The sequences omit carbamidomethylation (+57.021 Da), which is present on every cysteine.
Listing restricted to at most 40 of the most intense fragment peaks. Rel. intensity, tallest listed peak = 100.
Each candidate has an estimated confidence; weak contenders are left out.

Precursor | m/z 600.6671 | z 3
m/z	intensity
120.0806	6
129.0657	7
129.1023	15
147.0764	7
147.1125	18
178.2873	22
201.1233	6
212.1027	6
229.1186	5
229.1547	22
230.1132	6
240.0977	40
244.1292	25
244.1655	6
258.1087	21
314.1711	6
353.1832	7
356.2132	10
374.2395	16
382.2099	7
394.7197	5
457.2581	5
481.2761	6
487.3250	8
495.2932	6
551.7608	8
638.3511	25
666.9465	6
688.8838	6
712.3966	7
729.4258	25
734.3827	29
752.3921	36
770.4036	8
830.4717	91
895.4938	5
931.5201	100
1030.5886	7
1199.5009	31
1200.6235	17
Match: EQIATINVTTQNINLK
Confidence in the match: 0.99
PTMs: none
Precursor mass error: +0.3 ppm
Matched intensity: 65%
Backbone bonds with an ion: 8 of 15
From protein: Uncharacterized protein (A0A913WWE5)
Species: Exaiptasia diaphana
Assigned peaks:
- y8, 931.5201
- y7, 830.4717
- b2-H2O, 240.0977
- b7-H2O, 752.3921
- b6-H2O, 638.3511
- y6, 729.4258
- b2, 258.1087
- y1, 147.1125
- y3, 374.2395
- y1-H2O, 129.1023
- y4, 487.3250
- b7, 770.4036
- b3-H2O, 353.1832
- y9, 1030.5886
- y6-NH3, 712.3966
- a2, 230.1132
- internal VT, 201.1233
- y4²⁺, 244.1655
- y8-H2O²⁺, 457.2581

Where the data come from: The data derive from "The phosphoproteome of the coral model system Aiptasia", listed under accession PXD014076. Source species: Exaiptasia diaphana. Phosphoproteomics of the sea anemone Aiptasia comparing aposymbiotic (symbiont-free) and symbiotic anemones. Conditions of this sample: material: whole anemones; extract: TiO2 phosphopeptide enrichment after high pH fractionation. The enzyme used for digestion was trypsin. Fragment m/z values are singly charged equivalents where a charge could be assigned, and as recorded otherwise.